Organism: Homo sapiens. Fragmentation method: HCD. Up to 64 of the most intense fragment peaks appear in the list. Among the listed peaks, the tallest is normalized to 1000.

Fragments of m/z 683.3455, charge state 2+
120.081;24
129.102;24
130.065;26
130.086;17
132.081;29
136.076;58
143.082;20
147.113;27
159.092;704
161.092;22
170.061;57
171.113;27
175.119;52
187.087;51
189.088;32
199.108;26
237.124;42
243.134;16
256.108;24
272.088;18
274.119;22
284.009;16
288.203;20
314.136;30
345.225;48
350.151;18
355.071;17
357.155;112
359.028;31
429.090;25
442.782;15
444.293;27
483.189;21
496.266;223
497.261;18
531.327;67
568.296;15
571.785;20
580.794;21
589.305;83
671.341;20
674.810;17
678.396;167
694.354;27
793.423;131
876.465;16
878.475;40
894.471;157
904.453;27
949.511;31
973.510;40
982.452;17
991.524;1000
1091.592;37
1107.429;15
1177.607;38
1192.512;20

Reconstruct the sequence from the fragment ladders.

The precursor, m/z 683.3455 with charge state 2+, has neutral mass 1364.676 Da.

The y-ion series, read from the C-terminus, with a start of 19.018 (water plus a proton):
y1 175.119: +156.101 = R
y2 288.203: +113.084 = L/I
y3 345.225: +57.022 = G
y4 444.293: +99.068 = V
y5 531.327: +87.034 = S
y6 678.396: +147.069 = F
y7 793.423: +115.027 = a mass that would fit D
y8 894.471: +101.048 = T
y9 991.524: +97.053 = P
y10 1177.607: +186.083 = W
From the final y ion to the full peptide (MH+): 188.08 = tentatively G + M, or S + T, order unknown

Partial sequence: {188.08}WPT{115.027}FSVGLR. Leu and Ile weigh the same, so both are written L.

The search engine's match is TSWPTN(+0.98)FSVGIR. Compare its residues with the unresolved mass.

The gap of 188.08 is TS, calculated 188.080.
The gap of 115.027 is N(+0.98), calculated 115.027.
The peptide's calculated mass is 1364.672 Da.

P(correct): 0.99
Labelled peaks:
175.12 y1
288.20 y2
345.23 y3
444.29 y4
531.33 y5
678.40 y6
793.42 y7
894.47 y8
991.52 y9
496.27 y9++
1177.61 y10
589.31 y10++
189.09 b2
876.47 y8-H2O
973.51 y9-H2O
580.79 y10-NH3++
357.16 b3-H2O
161.09 a2
171.11 internal GI
199.11 internal PT
256.11 internal SW-H2O
274.12 internal SW
314.14 internal PTN(+0.98)
120.08 F immonium
159.09 W immonium